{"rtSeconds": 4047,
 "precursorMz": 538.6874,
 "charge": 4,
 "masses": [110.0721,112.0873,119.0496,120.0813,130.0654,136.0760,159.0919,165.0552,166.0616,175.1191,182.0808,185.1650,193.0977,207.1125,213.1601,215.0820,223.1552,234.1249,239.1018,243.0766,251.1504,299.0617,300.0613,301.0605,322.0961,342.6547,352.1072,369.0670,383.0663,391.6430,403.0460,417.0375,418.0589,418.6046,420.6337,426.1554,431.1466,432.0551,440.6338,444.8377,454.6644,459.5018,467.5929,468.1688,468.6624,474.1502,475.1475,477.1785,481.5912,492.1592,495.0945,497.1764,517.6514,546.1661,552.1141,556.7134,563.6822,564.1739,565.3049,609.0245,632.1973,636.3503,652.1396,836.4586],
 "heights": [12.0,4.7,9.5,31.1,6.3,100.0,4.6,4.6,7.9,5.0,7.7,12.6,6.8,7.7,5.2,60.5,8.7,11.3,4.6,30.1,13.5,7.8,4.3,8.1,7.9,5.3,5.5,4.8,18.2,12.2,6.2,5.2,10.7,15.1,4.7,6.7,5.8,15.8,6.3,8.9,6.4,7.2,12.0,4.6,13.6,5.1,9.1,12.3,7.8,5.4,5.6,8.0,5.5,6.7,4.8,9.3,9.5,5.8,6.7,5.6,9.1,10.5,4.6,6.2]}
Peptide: unknown
Observed mass: 2150.720 Da

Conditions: Enzyme: trypsin. MS2 spectra: HCD, acquired on Q Exactive HF.